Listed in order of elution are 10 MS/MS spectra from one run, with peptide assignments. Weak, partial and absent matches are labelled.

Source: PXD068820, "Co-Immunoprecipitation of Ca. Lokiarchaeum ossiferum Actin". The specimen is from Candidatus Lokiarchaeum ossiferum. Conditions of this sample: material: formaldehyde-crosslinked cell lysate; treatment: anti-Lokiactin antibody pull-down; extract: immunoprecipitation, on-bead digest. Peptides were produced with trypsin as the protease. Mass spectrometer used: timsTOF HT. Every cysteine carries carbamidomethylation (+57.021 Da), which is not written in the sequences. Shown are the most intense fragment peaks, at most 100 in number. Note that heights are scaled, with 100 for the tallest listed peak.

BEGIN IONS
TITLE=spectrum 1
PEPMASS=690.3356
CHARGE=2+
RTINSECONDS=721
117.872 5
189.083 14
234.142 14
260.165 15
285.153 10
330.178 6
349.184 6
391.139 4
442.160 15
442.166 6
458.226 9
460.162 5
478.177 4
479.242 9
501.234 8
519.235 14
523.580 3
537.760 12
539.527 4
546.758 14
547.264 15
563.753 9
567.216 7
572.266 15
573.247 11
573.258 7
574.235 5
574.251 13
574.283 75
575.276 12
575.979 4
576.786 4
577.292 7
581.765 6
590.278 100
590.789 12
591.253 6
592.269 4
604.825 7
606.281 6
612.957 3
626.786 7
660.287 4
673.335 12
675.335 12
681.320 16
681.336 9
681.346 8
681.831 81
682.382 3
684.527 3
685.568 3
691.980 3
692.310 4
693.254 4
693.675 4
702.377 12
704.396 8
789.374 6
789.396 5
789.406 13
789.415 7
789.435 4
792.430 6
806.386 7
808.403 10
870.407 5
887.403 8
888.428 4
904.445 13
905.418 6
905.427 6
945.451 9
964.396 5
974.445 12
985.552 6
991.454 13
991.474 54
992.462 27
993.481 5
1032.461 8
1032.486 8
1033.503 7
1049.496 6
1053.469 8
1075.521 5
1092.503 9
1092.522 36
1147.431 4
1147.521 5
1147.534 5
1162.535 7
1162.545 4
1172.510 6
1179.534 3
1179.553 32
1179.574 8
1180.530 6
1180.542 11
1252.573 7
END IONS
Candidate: SISTSDSKPENSK (near certain)
Calculated monoisotopic mass: 1378.6576 Da
Precursor mass error: -0.7 ppm
Share of listed intensity explained: 52%
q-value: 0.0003
Taxon: Candidatus Lokiarchaeum
Observed mass: 1378.657 Da
Identified fragments:
y11^2+	590.28
precursor-17^2+	681.83
y5	574.28
y9	991.47
y10	1092.52
y11	1179.55
a3	260.17
y10^2+ iso1	547.26
y2	234.14
y10^2+	546.76
y8	904.45
y7	789.41
y6	702.38
y9-17	974.45
y10-18^2+	537.76
b6-18	573.25
precursor-18^2+	681.34
b5-18	458.23
y8-17	887.40
b10	1032.49
b8	806.39
y11-17	1162.54
b6	591.25
y11-17^2+	581.77
y3-18	330.18
b8-17	789.37
b7-18	660.29

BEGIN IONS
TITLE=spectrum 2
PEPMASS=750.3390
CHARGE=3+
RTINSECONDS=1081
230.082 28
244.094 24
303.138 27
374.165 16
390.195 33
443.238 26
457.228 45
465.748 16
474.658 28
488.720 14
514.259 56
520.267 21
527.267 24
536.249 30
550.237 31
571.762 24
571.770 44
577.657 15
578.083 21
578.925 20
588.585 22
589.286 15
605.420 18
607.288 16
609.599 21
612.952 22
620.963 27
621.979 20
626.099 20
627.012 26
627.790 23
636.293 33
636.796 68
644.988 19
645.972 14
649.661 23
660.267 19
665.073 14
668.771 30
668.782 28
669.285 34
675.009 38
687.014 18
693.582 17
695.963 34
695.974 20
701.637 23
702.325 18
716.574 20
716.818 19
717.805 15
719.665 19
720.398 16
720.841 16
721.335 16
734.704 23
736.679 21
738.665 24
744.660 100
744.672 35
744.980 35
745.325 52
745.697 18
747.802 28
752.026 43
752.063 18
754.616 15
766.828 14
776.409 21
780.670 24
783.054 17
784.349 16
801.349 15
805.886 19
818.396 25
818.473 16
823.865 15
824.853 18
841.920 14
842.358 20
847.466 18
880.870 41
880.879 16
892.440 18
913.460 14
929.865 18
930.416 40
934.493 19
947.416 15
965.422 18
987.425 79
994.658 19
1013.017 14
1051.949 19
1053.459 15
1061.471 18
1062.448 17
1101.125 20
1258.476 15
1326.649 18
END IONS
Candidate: YRQTGLGHNDECNTNVNEK (near certain)
Calculated monoisotopic mass: 2247.9927 Da
Precursor mass error: +1.1 ppm
Share of listed intensity explained: 29%
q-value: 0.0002
Taxon: Candidatus Lokiarchaeum
Observed mass: 2247.995 Da
Identified fragments:
precursor-17^3+	744.66
b17^2+	987.43
b9^2+	514.26
b8^2+	457.23
b10^2+	571.77
b15^2+	880.87
b16^2+	930.42
y3	390.20
b11^2+	636.29
y11^2+	668.77
int RQTG	443.24
y7	818.40
b11-17^2+	627.79
b7	776.41
y15-17^2+	842.36
y11-17^2+	660.27
b18^2+	1051.95
y17^2+	965.42
b14^2+	823.87
b8	913.46

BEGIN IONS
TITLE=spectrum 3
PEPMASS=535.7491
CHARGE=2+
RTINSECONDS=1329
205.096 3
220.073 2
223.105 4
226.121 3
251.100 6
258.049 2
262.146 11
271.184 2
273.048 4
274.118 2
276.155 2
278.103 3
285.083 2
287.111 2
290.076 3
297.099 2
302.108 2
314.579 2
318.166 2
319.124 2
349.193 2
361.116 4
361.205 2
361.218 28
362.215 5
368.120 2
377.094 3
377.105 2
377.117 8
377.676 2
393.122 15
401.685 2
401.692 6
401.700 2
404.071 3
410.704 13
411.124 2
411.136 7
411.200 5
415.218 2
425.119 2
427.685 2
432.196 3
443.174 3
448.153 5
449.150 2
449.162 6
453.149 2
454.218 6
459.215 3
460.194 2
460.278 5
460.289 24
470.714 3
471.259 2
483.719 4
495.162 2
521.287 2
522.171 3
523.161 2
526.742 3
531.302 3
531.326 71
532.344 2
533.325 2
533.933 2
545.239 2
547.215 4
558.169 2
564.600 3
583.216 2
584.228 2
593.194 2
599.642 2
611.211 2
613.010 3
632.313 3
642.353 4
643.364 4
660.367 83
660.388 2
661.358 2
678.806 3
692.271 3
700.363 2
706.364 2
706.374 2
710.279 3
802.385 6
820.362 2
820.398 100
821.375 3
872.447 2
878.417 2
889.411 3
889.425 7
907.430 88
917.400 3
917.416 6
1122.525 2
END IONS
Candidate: YSCEAVVSR (near certain)
Calculated monoisotopic mass: 1069.4862 Da
Precursor mass error: -2.4 ppm
Share of listed intensity explained: 71%
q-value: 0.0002
Taxon: Candidatus Lokiarchaeum
Observed mass: 1069.484 Da
Identified fragments:
y7	820.40
y8	907.43
y6	660.37
y5	531.33
y3	361.22
y4	460.29
b3-18	393.12
y7^2+	410.70
y2	262.15
b3	411.14
y8-18	889.43
y8^2+	454.22
y7-18	802.39
b2	251.10
int SCEA	448.15
int CEA	361.12
y6-18	642.35
a2	223.11
precursor-18^2+	526.74
b6-18	692.27
b6	710.28
b4-18	522.17
b5	611.21
a5	583.22
b5-18	593.19
y7-18^2+	401.70

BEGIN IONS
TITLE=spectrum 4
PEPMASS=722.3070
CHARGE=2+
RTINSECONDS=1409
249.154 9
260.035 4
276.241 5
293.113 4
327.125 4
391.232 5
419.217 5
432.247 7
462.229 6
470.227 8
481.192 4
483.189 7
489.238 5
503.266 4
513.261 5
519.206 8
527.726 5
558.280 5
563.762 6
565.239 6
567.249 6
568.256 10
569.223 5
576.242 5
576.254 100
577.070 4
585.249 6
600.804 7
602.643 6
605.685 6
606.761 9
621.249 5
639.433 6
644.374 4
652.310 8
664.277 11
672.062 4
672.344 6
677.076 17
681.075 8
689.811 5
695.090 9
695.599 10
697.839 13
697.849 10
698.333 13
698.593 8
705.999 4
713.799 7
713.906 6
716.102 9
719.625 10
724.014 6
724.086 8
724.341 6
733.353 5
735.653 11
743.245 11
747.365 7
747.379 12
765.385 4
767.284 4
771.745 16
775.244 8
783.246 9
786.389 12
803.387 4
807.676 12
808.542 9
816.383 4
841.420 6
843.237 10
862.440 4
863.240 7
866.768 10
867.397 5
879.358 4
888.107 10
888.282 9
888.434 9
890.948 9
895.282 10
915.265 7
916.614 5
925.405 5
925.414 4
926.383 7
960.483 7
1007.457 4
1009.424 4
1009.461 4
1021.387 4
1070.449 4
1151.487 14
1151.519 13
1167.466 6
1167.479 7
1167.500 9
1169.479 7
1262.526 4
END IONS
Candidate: YEPEGTDYENAR (very likely)
Calculated monoisotopic mass: 1442.5950 Da
Precursor mass error: +3.1 ppm
Share of listed intensity explained: 21%
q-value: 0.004
Taxon: Candidatus Lokiarchaeum
Observed mass: 1442.599 Da
Identified fragments:
y10^2+	576.25
y10	1151.49
b4	519.21
y5	652.31
precursor-17^2+	713.80
y10-18^2+	567.25
y8	925.41
y9^2+	527.73
y4	489.24
b2	293.11
y11-18	1262.53

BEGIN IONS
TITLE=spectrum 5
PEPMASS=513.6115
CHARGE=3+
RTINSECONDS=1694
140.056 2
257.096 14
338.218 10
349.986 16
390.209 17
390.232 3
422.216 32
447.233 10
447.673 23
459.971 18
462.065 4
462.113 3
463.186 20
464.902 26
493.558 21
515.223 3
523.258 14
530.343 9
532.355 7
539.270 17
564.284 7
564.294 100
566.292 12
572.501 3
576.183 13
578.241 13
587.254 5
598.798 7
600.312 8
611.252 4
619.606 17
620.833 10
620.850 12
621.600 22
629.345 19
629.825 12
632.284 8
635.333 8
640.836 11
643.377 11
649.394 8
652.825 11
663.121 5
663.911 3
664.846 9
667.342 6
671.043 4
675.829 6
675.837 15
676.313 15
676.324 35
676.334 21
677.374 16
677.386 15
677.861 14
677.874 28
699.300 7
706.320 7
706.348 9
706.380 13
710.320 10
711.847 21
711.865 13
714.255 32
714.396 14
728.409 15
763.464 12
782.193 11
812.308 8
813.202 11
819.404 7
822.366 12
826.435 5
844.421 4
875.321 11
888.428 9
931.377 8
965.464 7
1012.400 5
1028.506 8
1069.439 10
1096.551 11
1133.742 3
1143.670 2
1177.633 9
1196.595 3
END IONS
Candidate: ANLIVANHAGSSISGK (very likely)
Calculated monoisotopic mass: 1537.8213 Da
Precursor mass error: -5.6 ppm
Share of listed intensity explained: 16%
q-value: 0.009
Taxon: Candidatus Lokiarchaeum
Observed mass: 1537.813 Da
Identified fragments:
y12^2+	564.29
y9^2+	422.22
y14^2+	677.37
y13^2+	620.83
y7	635.33
y11	1028.51

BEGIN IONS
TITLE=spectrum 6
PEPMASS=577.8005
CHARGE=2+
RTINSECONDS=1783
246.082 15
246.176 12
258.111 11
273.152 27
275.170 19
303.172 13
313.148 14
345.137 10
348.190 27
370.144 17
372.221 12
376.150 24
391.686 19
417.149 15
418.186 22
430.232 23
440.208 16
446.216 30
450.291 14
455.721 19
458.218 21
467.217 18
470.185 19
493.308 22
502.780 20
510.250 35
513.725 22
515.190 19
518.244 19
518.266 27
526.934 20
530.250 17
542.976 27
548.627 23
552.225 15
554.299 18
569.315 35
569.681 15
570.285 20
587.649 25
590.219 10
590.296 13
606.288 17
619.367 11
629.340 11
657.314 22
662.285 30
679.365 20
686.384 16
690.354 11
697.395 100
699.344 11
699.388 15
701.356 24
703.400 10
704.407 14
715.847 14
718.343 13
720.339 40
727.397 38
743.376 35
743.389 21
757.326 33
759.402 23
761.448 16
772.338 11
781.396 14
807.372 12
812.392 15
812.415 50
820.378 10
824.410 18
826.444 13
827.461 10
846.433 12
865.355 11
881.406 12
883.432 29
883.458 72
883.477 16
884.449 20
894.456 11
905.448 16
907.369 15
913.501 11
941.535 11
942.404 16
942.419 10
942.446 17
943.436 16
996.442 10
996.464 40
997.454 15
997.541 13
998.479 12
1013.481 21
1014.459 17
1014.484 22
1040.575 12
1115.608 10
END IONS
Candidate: ASIADPDLPQK (near certain)
Calculated monoisotopic mass: 1153.5979 Da
Precursor mass error: -9.9 ppm
Share of listed intensity explained: 17%
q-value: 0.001
Taxon: Candidatus Lokiarchaeum
Observed mass: 1153.586 Da
Identified fragments:
y6	697.40
y8	883.46
y7	812.42
a5	430.23
b5	458.22
y6-18	679.37
y2	275.17
b5-18	440.21
y3	372.22

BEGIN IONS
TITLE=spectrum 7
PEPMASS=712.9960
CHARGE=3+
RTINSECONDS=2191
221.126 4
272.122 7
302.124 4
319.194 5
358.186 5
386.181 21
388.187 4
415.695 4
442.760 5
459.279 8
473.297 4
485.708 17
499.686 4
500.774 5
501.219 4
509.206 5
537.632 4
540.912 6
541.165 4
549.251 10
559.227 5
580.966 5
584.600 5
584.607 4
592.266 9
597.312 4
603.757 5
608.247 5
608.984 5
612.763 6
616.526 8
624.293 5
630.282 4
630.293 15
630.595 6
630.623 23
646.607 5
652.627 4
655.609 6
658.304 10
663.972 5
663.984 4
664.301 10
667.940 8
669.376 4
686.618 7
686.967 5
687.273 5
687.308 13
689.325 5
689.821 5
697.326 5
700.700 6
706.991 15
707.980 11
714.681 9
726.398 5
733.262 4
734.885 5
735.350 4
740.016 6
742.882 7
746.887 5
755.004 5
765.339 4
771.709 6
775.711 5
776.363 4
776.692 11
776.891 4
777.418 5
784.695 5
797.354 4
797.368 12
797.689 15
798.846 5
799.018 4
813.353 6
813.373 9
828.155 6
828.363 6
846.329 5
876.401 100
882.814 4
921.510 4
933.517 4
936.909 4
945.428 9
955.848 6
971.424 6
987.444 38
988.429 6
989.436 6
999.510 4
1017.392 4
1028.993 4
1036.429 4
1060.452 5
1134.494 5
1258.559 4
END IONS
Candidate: FTHPYDDFDDLSQPQRR (toss-up)
Observed mass: 2135.966 Da
Identified fragments:
y14^2+	876.40
y15^3+ iso1	630.62
b3	386.18
y15^3+	630.29
precursor-18^3+	706.99
y16^3+ iso1	664.30
y3	459.28
y7^2+	442.76
a3	358.19
y16^3+	663.97
a2	221.13
y14^3+	584.61

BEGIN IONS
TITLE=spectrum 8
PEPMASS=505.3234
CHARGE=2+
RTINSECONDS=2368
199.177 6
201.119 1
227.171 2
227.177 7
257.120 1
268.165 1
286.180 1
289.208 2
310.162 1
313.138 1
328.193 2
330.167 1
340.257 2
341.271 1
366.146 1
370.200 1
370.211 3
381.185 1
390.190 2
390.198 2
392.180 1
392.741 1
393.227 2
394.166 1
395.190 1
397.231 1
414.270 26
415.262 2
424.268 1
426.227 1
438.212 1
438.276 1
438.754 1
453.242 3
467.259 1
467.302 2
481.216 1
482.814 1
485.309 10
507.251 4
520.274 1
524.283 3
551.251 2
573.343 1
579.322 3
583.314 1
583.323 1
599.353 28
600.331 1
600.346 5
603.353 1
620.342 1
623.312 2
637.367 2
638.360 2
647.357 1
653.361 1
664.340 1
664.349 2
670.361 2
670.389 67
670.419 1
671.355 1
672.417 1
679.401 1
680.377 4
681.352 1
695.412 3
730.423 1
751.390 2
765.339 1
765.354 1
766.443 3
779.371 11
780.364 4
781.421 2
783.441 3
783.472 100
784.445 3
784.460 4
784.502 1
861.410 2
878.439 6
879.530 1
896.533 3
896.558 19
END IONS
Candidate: ILIANAPGLK (near certain)
Calculated monoisotopic mass: 1008.6332 Da
Precursor mass error: -0.9 ppm
Share of listed intensity explained: 66%
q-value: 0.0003
Taxon: Candidatus Lokiarchaeum
Observed mass: 1008.632 Da
Identified fragments:
y8	783.47
y7	670.39
y6	599.35
y4	414.27
y9	896.56
y5	485.31
b2	227.18
a2	199.18
int IANA	370.21
y8-17	766.44
b3	340.26
y9-17	879.53
int PGL	268.17
y7-17	653.36

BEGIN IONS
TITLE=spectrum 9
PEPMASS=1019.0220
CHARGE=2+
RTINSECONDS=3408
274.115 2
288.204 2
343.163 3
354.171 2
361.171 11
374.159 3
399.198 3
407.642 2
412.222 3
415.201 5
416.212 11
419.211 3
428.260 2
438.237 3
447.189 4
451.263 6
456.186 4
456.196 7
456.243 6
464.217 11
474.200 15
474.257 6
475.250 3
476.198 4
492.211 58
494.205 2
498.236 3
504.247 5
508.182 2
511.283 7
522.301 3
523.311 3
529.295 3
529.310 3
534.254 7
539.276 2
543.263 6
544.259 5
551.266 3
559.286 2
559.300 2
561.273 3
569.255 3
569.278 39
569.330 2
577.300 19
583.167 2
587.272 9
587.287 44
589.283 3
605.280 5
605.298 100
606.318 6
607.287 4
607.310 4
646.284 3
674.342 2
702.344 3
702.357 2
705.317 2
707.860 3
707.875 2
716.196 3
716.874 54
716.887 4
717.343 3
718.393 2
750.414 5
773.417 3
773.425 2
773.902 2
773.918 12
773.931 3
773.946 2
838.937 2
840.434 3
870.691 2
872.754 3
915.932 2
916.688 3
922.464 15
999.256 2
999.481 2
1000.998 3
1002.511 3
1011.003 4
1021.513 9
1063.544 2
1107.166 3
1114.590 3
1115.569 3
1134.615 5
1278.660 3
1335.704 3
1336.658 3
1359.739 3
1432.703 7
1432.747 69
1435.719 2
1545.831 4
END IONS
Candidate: TSTAMIPGGSIVGDDIAYLR (near certain)
Calculated monoisotopic mass: 2036.0248 Da
Precursor mass error: +2.3 ppm
Share of listed intensity explained: 62%
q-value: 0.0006
Taxon: Candidatus Lokiarchaeum
Observed mass: 2036.029 Da
Identified fragments:
b6	605.30
y14	1432.75
b5	492.21
y14^2+	716.87
b6-18	587.29
a6	577.30
y8	922.46
b5-18	474.20
b4	361.17
a5	464.22
y9	1021.51
int PGGSIV	511.28
y3	451.26
y6	750.41
y10	1134.62
y15	1545.83
y4	522.30
y12	1278.66
y13	1335.70
b12	1115.57
int PGGSI	412.22
b4-18	343.16
b7	702.34
y15^2+	773.42
y14-18^2+	707.88
y16^2+	838.94
y10-17^2+	559.30
y2	288.20

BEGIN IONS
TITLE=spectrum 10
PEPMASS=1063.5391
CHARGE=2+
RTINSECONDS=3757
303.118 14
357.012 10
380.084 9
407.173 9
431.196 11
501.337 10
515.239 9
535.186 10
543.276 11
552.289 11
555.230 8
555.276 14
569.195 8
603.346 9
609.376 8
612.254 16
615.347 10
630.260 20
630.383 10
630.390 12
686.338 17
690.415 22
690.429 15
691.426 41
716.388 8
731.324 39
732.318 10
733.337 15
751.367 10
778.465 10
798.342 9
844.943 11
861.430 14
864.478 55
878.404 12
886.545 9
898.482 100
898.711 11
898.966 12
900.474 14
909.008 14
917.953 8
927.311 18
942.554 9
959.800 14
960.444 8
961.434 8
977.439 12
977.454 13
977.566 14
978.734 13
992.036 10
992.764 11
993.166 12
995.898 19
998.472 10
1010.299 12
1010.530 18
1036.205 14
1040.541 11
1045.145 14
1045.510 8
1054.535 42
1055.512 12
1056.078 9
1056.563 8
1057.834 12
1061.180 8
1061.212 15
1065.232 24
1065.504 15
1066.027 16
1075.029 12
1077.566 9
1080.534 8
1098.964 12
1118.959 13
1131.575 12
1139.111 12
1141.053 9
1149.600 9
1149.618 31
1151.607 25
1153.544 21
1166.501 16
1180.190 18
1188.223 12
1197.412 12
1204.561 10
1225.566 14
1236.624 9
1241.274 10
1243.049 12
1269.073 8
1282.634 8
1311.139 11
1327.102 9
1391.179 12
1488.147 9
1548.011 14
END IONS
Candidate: GSGEPTTTFVGDLSFEQILK (very likely)
Calculated monoisotopic mass: 2125.0579 Da
Precursor mass error: +2.7 ppm
Share of listed intensity explained: 24%
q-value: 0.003
Taxon: Candidatus Lokiarchaeum
Observed mass: 2125.064 Da
Identified fragments:
y16^2+	898.48
y7	864.48
precursor-18^2+	1054.54
b8	731.32
y10	1149.62
b7-18	612.25
y8	977.57
b10	977.45
b9	878.40
y5	630.38
y4	501.34